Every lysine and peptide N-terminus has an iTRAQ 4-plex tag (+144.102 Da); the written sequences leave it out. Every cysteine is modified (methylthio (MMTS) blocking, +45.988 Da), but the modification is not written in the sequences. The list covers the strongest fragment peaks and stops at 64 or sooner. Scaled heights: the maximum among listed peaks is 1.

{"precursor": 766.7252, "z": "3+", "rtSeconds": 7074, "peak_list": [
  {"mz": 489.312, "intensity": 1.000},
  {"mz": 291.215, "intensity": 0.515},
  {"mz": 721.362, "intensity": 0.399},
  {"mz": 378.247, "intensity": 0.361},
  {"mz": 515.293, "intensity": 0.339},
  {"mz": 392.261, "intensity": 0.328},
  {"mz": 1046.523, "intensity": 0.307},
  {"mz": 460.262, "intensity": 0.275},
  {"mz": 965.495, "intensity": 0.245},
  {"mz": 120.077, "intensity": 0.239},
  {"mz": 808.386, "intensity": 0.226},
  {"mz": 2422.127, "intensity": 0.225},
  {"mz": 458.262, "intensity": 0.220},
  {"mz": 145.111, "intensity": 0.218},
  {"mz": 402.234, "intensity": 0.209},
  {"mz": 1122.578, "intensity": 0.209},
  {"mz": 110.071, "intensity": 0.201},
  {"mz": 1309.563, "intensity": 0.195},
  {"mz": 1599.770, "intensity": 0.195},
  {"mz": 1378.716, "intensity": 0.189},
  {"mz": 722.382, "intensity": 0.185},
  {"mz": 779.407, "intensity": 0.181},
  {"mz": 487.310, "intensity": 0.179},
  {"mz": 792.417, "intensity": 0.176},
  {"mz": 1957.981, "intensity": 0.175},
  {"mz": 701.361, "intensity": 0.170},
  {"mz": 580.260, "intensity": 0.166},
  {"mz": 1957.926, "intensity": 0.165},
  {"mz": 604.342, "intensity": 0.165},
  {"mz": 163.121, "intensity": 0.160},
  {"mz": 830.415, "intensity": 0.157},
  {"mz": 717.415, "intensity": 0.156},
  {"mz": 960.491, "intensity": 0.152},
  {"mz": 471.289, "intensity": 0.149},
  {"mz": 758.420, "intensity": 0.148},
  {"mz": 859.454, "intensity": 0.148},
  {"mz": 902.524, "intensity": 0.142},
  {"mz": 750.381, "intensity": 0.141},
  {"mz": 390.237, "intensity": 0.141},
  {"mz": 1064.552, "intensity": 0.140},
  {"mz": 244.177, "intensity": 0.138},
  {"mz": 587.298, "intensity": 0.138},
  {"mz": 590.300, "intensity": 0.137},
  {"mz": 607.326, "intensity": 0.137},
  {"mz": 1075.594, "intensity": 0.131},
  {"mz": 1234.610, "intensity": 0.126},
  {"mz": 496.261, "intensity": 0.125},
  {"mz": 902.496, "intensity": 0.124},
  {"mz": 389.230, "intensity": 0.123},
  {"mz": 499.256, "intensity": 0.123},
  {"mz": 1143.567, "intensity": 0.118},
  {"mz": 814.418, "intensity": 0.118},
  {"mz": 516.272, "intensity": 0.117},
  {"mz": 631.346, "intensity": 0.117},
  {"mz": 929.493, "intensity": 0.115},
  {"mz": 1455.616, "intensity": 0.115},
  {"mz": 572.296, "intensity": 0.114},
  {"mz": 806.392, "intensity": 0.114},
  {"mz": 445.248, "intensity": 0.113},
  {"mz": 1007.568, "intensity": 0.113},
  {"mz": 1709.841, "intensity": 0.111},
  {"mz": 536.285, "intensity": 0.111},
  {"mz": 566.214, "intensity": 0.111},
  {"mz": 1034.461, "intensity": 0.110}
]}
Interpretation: IMAFNAQSGGLVWTYHSK (90%)
Calculated mass: 2297.1870 Da; Intensity explained: 21%; From protein: Dehydrogenase (DN052_14590, A0A2W1K125); Precursor neutral mass: 2297.154 Da; Order taken from the database: I1-M2, A3-A6, S8-V12, T14-H16
Matched peaks:
- 291.215: y1+
- 378.247: y2+
- 1046.523: b9-H2O+
- 965.495: y6+
- 145.111: intact tag
- 110.071: imm H
- 1378.716: y11+
- 779.407: y5+
- 792.417: b6+
- 389.230: b2+

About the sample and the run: The origin of the sample is Acidithiobacillus ferrooxidans ATCC 53993. Recorded for this sample: strain: ATCC 53993; material: cells; itraq mix: control (114), adapted to 100 mM CdSO4 (115), 60 min shock in 75 mM CdSO4 (116). The protein sample was treated with trypsin for digestion. Instrument of acquisition: TripleTOF 5600.